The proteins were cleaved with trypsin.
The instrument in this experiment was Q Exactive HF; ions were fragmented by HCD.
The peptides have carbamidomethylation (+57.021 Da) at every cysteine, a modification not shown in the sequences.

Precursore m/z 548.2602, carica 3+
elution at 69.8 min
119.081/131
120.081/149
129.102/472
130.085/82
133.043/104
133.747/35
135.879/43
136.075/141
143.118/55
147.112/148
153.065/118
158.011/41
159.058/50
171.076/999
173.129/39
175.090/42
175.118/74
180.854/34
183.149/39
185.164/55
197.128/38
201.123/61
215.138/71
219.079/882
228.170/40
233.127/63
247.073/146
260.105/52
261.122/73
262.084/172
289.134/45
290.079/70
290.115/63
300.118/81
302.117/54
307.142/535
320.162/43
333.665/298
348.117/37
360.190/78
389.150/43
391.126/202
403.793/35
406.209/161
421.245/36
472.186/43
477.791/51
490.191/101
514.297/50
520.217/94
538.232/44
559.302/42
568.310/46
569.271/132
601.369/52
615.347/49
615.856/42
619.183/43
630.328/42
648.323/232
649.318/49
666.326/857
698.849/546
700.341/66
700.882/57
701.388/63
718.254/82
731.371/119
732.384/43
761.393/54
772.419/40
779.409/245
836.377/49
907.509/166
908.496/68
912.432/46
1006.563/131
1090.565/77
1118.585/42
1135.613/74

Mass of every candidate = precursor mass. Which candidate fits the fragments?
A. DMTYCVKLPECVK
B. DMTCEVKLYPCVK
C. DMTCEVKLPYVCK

C. b and y ions matched to peaks: 6 for A, 13 for B and 15 for C.

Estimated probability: 99%
Identified fragments: y1-H2O = 129.10; y1-NH3 = 130.09; immonium C(cam) = 133.04; immonium Y = 136.08; y1 = 147.11; a2 = 219.08; VK internal = 228.17; PY-CO internal = 233.13; b2 = 247.07; VC internal = 260.11; PY internal = 261.12; TC internal = 262.08; CE internal = 290.08; y2-NH3 = 290.12; y2 = 307.14; y5 2+ = 333.67; b3 = 348.12; PYV internal = 360.19; CEV internal = 389.15; TCE internal = 391.13; y3 = 406.21; TCEV internal = 490.19; PYVC internal = 520.22; y9-H2O 2+ = 559.30; y9 2+ = 568.31; y4 = 569.27; b5-H2O = 619.18; y10 2+ = 648.32; y5 = 666.33; y11 2+ = 698.85; b6-H2O = 718.25; y6 = 779.41; y7 = 907.51; y8 = 1006.56; y9-NH3 = 1118.59; y9 = 1135.61